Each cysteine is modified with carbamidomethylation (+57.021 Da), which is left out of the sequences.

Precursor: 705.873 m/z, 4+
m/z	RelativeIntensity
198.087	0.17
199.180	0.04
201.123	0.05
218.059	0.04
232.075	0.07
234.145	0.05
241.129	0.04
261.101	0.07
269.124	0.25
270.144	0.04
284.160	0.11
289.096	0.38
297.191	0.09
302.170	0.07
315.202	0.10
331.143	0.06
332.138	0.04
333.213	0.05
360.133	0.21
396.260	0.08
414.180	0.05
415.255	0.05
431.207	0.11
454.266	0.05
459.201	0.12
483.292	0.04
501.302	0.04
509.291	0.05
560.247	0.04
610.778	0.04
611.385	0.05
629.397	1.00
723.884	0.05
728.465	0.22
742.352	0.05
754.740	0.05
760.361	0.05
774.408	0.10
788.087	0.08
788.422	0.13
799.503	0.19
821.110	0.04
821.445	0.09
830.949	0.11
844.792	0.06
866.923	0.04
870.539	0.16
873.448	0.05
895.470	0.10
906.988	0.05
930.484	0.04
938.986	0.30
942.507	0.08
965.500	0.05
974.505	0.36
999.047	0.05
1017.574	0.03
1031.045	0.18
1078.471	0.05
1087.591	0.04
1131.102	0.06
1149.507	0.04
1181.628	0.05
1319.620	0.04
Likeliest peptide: AGCAVTSLLASELTKDDAM(+15.99)AAVPAKVSK (confidence 0.99)
Modified residues: oxidation on M19
Matched intensity: 86%
Bond coverage: 20 of 27
Source protein: Protein diaphanous homolog 1 (DIAPH1, O60610)
Protein positions: 1225-1252
Precursor neutral mass: 2819.463 Da
Order taken from the database: A1-C3, K15-D17, P23-K25, S27-K28
Peak assignments: 201.123 [int(VT)] | 218.059 [int(GC)] | 232.075 [int(CA)] | 234.145 [y2+] | 261.101 [a3+] | 284.160 [int(TSL-H2O)] | 289.096 [b3+] | 297.191 [int(PAK)] | 302.170 [int(TSL)] | 315.202 [y6++] | 331.143 [int(CAV)] | 332.138 [a4+] | 333.213 [y3+] | 360.133 [b4+] | 396.260 [int(VPAK)] | 415.255 [int(TSLL)] | 431.207 [a5+] | 459.201 [b5+] | 483.292 [int(PAKVS)] | 509.291 [y10++] | 560.247 [b6+] | 611.385 [y6-H2O+] | 629.397 [y6+] | 723.884 [y14++] | 728.465 [y7+] | 742.352 [b8-H2O+] | 760.361 [b8+] | 774.408 [y15++] | 788.087 [y23+++] | 788.422 [y23+++ M+1] | 799.503 [y8+] | 821.110 [y24+++] | 821.445 [y24+++ M+1] | 830.949 [y16++] | 844.792 [y25+++] | 866.923 [b17++] | 870.539 [y9+] | 873.448 [b9+] | 895.470 [y17++] | 906.988 [y18-CH4SO++] | 938.986 [y18++] | 942.507 [y19-CH4SO++] | 965.500 [y19-H2O++] | 974.505 [y19++] | 999.047 [y20-CH4SO++] | 1017.574 [y10+] | 1031.045 [y20++] | 1087.591 [y21++] | 1131.102 [y22++] | 1181.628 [y23++]

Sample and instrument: Sample from Homo sapiens. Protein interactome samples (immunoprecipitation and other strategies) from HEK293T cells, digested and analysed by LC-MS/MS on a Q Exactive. The sample: strain: HEK293T; material: cells. The peptides come from proteins digested with trypsin. The experiment used HCD for fragmentation.